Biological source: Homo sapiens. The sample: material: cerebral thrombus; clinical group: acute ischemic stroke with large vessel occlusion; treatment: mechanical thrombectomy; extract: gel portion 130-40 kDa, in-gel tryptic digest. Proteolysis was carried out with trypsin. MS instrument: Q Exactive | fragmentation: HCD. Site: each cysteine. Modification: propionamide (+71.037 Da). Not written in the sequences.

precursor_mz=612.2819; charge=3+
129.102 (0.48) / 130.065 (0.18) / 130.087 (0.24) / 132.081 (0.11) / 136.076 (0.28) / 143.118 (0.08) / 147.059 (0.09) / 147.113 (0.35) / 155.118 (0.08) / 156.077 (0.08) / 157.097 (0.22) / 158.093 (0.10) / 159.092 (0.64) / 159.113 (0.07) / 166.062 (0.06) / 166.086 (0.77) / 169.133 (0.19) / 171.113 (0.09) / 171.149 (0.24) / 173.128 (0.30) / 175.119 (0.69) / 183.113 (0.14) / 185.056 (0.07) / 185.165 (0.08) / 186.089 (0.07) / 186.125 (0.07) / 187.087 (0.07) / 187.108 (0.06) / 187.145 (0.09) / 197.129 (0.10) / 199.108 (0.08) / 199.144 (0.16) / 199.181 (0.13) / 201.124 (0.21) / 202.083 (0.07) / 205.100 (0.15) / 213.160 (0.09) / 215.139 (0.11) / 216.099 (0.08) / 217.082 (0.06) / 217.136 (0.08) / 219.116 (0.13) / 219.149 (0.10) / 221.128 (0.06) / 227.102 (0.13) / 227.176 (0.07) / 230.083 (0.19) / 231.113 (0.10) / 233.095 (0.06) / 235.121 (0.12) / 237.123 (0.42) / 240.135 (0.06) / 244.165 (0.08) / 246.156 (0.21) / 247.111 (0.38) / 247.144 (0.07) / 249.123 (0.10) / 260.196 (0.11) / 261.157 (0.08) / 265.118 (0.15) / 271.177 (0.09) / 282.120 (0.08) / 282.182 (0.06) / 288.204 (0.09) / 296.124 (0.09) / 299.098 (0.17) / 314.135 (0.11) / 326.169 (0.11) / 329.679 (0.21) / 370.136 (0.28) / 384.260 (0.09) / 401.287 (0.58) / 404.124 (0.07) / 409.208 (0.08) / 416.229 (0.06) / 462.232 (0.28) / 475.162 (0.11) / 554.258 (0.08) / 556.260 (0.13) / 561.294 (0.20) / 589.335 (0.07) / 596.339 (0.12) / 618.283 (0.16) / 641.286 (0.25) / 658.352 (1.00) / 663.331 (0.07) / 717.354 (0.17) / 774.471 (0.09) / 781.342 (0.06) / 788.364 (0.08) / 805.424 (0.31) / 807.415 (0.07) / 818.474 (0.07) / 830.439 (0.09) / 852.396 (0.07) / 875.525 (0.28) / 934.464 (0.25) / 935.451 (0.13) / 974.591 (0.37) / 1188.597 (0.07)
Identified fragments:
- y_1, 175.119
- y_2, 246.156
- y_4, 462.232
- y_5, 561.294
- y_6, 658.352
- y_6^2, 329.679
- y_7, 805.424
- y_8, 934.464
- b_3, 404.124
- b_4, 475.162
- y_1-NH3, 158.093
- a_2, 202.083
- internal-PES-H2O, 296.124
- internal-PES, 314.135
- internal-PESIE, 556.260
Putative peptide: DNCAPESIEFPVSEAR (99%)
Formula: C77H119N21O29S | Calculated mass: 1833.8203 Da | Matched intensity: 23% | Bonds covered: 9 of 15 | Protein's organism: Homo sapiens